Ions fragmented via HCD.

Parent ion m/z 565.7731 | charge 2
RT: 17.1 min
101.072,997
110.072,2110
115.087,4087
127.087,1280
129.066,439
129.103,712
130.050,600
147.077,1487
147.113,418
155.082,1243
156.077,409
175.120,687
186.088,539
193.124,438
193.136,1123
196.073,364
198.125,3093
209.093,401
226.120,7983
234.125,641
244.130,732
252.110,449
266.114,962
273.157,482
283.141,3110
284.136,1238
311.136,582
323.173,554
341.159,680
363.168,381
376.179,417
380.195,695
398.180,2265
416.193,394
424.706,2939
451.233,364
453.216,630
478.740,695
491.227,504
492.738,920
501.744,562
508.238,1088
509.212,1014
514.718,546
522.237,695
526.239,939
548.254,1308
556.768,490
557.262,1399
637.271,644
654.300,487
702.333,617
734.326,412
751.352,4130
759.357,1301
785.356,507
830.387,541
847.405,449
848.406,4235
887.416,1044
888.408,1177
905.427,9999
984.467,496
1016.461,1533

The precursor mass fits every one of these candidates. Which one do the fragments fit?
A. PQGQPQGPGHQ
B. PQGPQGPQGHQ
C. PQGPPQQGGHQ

C - PQGPPQQGGHQ. In terms of matched b and y ions, the counts are 12 for A, 15 for B and 18 for C.

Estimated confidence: 0.99
Fragment matches: y9 = 905.427; b2 = 226.120; y8 = 848.406; y7 = 751.352; b3 = 283.141; a2 = 198.125; y8(2+) = 424.706; y4 = 398.180; immonium H = 110.072; y10-NH3 = 1016.461; y1 = 147.077; parent-NH3(2+) = 557.262; internal GP-CO = 127.087; internal GP = 155.082; y2 = 284.136; y9-NH3 = 888.408; y5-NH3 = 509.212; immonium Q = 101.072; b3-NH3 = 266.114; y5 = 526.239; b10(2+) = 492.738; b4 = 380.195; y3 = 341.159; y6-NH3 = 637.271; y9(2+) = 453.216; y1-NH3 = 130.050; internal PPQ = 323.173; b9-NH3 = 830.387; internal QG = 186.088; b10 = 984.467; parent-H2O(2+) = 556.768; y6 = 654.300; b9 = 847.405; internal GGH = 252.110; y1-H2O = 129.066; y7(2+) = 376.179; y7-NH3 = 734.326; b2-NH3 = 209.093; y8-NH3(2+) = 416.193; b4-NH3 = 363.168; internal PPQQ = 451.233